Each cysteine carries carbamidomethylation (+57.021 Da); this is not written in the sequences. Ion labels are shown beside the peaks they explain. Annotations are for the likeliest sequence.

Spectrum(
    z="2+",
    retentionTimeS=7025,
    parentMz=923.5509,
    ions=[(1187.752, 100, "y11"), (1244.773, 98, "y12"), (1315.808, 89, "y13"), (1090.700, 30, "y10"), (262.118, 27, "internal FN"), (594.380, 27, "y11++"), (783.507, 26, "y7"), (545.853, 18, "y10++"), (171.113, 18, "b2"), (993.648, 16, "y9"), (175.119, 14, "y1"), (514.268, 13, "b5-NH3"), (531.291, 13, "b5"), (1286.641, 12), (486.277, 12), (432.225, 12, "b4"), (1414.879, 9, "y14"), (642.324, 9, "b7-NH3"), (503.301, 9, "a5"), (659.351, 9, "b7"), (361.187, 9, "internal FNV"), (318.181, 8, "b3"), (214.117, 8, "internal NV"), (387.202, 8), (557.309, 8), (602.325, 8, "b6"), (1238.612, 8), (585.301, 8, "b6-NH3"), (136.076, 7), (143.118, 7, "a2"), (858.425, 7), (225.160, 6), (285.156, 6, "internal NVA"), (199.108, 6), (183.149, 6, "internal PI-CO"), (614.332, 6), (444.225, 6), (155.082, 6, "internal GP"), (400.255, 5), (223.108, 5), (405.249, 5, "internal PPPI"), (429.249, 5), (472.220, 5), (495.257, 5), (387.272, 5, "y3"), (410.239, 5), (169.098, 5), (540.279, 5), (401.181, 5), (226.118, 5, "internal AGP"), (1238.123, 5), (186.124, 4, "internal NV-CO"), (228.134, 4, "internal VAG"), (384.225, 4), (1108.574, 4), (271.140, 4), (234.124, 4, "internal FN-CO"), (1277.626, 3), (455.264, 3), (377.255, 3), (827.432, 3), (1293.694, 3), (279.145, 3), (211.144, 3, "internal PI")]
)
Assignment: GLFNVAGPPPIPLSVIVR
Assignment confidence: 99%
Modifications: none
Share of listed intensity explained: 79%
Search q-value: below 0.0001
Neutral mass: 1845.087 Da

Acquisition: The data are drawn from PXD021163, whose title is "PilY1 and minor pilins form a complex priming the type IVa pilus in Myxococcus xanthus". The material is from Myxococcus xanthus DK 1622. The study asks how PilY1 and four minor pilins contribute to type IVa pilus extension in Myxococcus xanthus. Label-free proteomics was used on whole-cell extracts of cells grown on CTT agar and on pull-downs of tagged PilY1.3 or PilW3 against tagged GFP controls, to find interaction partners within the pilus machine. Experimental condition: strain: DK1622 derivative. Digestion protease: trypsin. The experiment used Q Exactive as its mass spectrometer.